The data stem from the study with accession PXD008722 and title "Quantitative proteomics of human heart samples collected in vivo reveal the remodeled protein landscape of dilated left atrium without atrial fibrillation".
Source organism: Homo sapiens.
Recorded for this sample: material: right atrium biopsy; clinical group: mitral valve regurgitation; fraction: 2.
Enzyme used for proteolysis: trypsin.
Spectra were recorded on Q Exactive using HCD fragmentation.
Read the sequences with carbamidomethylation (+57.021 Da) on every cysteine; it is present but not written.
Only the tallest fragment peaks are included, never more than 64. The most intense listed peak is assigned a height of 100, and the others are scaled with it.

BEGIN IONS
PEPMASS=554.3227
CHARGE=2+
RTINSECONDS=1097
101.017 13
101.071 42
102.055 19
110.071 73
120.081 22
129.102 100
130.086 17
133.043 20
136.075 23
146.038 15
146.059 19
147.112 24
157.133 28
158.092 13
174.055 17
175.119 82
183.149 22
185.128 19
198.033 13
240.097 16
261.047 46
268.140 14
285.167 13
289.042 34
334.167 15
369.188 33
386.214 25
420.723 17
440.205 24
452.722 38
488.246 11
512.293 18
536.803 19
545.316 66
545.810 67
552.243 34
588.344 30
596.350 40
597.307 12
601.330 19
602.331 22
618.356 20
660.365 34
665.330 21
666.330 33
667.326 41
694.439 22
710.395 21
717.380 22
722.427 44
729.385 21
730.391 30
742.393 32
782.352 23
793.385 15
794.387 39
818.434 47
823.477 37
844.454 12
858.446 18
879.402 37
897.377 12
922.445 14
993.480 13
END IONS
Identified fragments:
m/z 101.071: a1
m/z 158.092: y1-NH3
m/z 175.119: y1
m/z 268.140: b2-NH3
m/z 285.167: b2
m/z 369.188: y4-NH3
m/z 386.214: y4
m/z 512.293: b4
m/z 545.316: parent-H2O²⁺
m/z 545.810: parent-NH3²⁺
m/z 596.350: y6
m/z 694.439: a6
m/z 710.395: y7
m/z 722.427: b6
m/z 823.477: y8
Assignment: QRINPLPGGR
Confidence in the match: firm, 99%
Modified residues: none | Molecular formula: C47H82N18O13 | Precursor error: -0.0 ppm | Intensity explained: 30% | Cleavages seen: 5 of 9 | Protein: Cell cycle and apoptosis regulator protein 2 (CCAR2, Q8N163) | Protein positions: 7-16 | Stretches of unproven order: Q1-R2, P5-L6, P7-G9